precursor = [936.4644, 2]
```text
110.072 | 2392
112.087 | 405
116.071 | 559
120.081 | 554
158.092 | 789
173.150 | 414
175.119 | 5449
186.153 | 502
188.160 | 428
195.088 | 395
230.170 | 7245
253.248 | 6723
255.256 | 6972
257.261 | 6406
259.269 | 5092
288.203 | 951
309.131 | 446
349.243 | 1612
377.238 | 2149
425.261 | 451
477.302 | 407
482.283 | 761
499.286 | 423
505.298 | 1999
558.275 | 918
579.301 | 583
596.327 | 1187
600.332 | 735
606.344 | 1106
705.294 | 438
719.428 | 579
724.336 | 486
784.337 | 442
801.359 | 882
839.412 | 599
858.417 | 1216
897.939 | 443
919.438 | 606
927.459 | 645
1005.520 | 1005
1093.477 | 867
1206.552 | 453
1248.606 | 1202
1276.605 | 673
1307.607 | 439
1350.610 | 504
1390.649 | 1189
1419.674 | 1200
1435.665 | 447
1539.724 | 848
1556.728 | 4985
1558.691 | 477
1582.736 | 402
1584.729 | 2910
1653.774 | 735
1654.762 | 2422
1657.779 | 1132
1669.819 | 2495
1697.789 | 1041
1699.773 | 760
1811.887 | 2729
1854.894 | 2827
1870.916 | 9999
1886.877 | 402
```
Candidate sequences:
  (tmt)-FQTLYENENGHIR with a sodium ion in place of a proton (+21.982 Da) (unlocalised), 90%
Precursor neutral mass: 1870.914 Da
Labelled peaks: y1+ = 175.119, y2+ = 288.203, y3+ = 425.261, y4+ = 482.283, y5+ = 596.327, y7+ = 839.412, b1+ = 377.238, b2+ = 505.298, b3+ = 606.344, b4+ = 719.428, b8+ = 1276.605, b9+ = 1390.649, b11+ = 1584.729, y1-NH3+ = 158.092, y5-NH3+ = 579.301, y11-NH3+ = 1350.610, a1+ = 349.243, a2+ = 477.302, a8+ = 1248.606, a11+ = 1556.728, precursor-H2O++ = 927.459, int. NGH = 309.131, imm. H = 110.072, imm. R-NH3 = 112.087, imm. F = 120.081, tag ion = 230.170

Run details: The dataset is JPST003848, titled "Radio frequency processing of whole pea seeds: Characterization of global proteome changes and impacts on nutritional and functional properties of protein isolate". Derived from Lathyrus oleraceus subsp. oleraceus. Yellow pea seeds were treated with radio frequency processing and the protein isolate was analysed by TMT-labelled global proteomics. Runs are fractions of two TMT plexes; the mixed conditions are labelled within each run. Experimental condition: material: seed protein isolate. The protease here was trypsin. Mass spectrometer used: Q Exactive.